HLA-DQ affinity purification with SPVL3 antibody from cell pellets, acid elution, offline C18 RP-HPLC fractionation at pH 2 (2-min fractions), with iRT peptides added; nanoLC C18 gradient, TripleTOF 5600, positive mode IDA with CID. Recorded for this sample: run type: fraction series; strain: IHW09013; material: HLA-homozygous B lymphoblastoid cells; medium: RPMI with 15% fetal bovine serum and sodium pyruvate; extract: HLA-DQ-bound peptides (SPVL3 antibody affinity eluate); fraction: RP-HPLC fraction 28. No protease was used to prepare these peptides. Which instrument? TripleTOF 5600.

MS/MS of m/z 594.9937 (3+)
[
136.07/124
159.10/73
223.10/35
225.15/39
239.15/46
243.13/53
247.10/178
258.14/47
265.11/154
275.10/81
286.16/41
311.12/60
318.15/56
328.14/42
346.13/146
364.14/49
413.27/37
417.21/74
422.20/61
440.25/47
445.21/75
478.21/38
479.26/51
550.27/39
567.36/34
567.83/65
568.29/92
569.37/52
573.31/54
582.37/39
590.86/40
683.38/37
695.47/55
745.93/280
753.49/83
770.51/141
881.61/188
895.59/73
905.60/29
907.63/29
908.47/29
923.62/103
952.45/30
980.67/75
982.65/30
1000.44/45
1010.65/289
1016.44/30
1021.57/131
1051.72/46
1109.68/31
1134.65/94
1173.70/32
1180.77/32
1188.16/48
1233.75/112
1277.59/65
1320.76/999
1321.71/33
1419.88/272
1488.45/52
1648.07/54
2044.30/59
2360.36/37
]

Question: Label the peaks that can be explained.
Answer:
* 311.12 = y2
* 908.47 = y7
* 1021.57 = y8
* 1134.65 = y9
* 567.83 = y9++
* 1233.75 = y10
* 1320.76 = y11
* 745.93 = y13++
* 364.14 = b3
* 550.27 = b5
* 275.10 = b2-H2O
* 346.13 = b3-H2O
* 445.21 = b4-H2O
* 265.11 = a2
* 258.14 = KE internal
* 413.27 = SVLL internal

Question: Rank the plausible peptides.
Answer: {"EYAVSVLLRLAKEYE": 0.99}